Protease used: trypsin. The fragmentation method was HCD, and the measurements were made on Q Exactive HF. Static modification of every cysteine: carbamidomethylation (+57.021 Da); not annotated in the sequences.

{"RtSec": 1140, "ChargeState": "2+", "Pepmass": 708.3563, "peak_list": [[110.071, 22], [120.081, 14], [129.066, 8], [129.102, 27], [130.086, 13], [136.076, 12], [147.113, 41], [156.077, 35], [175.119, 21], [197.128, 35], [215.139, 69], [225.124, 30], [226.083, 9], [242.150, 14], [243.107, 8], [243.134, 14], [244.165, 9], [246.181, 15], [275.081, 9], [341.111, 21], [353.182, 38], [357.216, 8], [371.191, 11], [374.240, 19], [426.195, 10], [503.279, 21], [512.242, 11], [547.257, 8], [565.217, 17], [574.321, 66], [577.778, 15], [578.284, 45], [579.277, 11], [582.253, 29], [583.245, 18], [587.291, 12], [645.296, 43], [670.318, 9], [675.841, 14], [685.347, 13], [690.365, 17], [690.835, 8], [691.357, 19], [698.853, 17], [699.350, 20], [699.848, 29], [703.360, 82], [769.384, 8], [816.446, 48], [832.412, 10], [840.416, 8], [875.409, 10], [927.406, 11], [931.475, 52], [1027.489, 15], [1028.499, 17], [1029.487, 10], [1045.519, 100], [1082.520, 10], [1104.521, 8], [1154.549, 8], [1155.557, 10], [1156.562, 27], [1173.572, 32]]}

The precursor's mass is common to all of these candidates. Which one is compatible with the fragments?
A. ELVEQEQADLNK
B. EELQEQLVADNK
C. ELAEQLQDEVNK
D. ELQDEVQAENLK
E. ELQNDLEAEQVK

The peptide is ELQNDLEAEQVK (E).

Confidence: 0.99
Fragment ions:
y_1-H2O: 129.102
y_1-NH3: 130.086
y_1: 147.113
a_2: 215.139
b_2-H2O: 225.124
internal LQ: 242.150
internal QN: 243.107
b_2: 243.134
y_2: 246.181
b_3-H2O: 353.182
y_3-NH3: 357.216
b_3: 371.191
y_3: 374.240
y_4: 503.279
y_5: 574.321
y_10-H2O++: 578.284
b_5-H2O: 582.253
y_10++: 587.291
y_6-H2O: 685.347
precursor-H2O++: 699.350
precursor-NH3++: 699.848
y_6: 703.360
y_7: 816.446
y_8: 931.475
y_9-NH3: 1028.499
y_9: 1045.519
y_10-H2O: 1155.557
y_10: 1173.572